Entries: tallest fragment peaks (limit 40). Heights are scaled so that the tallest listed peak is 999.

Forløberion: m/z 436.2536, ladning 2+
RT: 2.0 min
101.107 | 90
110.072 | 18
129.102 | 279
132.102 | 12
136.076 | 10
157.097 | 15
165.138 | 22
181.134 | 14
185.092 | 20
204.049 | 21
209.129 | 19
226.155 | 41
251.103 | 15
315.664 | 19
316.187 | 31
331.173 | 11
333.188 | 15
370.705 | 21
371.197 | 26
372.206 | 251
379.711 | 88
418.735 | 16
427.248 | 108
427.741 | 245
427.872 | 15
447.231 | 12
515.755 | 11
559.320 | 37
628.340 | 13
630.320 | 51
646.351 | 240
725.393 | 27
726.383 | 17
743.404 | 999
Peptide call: KPSSRPSL
Confidence: very strong, 99%
Formula: C37H66N12O12 | Precursor mass error: +0.4 ppm | Intensity explained: 78% | Bond coverage: 5 of 7 | From protein: Serine/threonine-protein kinase pim-2 (PIM2, Q9P1W9) | Organism: Homo sapiens | Neutral mass: 870.493 Da | Order not fixed by the main ion series: S4-R5, P6-S7
Assignments:
m/z 101.107: a1
m/z 132.102: y1
m/z 157.097: internal PS-28
m/z 185.092: internal PS
m/z 209.129: b2-17
m/z 226.155: b2
m/z 316.187: y3
m/z 331.173: internal SSR
m/z 370.705: b7^2
m/z 372.206: y7^2
m/z 427.248: precursor-18^2
m/z 427.741: precursor-17^2
m/z 559.320: y5
m/z 628.340: y6-18
m/z 646.351: y6
m/z 725.393: y7-18
m/z 726.383: y7-17
m/z 743.404: y7

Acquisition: Species of origin: Homo sapiens. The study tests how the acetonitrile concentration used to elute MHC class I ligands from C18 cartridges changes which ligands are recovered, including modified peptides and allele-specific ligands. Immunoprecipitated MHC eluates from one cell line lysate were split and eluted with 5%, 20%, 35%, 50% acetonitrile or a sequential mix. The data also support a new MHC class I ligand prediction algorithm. No protease digestion was performed before the peptides were measured. Measured on Q Exactive (HCD).